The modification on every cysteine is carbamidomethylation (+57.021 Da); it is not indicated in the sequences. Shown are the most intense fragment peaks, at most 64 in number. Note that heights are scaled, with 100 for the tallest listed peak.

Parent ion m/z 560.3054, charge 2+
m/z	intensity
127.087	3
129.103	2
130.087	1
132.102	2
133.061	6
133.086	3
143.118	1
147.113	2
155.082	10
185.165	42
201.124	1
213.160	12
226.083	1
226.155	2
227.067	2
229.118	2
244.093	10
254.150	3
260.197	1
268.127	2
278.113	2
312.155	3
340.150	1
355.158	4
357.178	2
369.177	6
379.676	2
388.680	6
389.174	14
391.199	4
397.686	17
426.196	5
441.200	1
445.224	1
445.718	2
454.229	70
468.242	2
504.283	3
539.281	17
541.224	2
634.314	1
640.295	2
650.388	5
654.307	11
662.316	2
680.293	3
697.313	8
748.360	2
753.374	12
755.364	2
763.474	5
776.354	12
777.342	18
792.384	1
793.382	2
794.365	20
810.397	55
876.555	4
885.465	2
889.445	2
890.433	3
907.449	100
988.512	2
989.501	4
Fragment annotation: no ion series assigned
Call: no reliable match
Observed mass: 1118.596 Da

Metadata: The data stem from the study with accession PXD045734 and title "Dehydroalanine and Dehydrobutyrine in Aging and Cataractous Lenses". Sampled organism(s): Homo sapiens. The sample: material: lens fiber cells; extract: urea-insoluble fraction. Peptides were generated by digestion with trypsin. Instrument: Q Exactive (fragmentation by HCD).